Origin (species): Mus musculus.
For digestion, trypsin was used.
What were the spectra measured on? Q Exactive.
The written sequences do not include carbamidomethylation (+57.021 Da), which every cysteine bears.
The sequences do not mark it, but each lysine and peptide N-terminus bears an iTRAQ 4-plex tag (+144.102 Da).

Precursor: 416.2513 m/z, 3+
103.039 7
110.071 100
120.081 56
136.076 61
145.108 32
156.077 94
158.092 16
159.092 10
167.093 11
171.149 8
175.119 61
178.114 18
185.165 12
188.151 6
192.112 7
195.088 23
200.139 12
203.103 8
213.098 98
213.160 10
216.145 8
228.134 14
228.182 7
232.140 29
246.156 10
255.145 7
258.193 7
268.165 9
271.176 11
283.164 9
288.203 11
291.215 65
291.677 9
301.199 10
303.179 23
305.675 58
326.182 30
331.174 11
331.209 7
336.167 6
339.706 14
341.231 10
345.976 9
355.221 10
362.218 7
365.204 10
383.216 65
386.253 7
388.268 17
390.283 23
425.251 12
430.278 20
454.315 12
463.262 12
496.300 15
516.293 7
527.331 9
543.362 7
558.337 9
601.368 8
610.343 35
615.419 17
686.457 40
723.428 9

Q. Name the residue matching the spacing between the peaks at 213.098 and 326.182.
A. The observed gap, 113.084, agrees with the residue mass of leucine or isoleucine (L/I), 113.084.

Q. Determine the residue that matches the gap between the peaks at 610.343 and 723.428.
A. The gap is 113.085, which matches leucine or isoleucine (L/I), residue mass 113.084.

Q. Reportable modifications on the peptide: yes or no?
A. No.

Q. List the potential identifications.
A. THINIVVIGH, probability 99%

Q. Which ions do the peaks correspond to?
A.
156.077 → y1
213.098 → y2
326.182 → y3
425.251 → y4
246.156 → b1
383.216 → b2
192.112 → b2++
496.300 → b3
610.343 → b4
305.675 → b4++
723.428 → b5
362.218 → b5++
195.088 → y2-H2O
365.204 → b2-H2O
355.221 → a2
185.165 → internal IV-CO
200.139 → internal IN-CO
213.160 → internal IV
228.134 → internal IN
110.071 → Imm-H
145.108 → cleaved tag

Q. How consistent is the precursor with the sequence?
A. Against the calculated m/z of 416.2511, the error is +0.4 ppm.

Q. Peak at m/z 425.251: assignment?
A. m/z 425.251 is identified as y4, representing the last 4 residues (VIGH), charge 1+.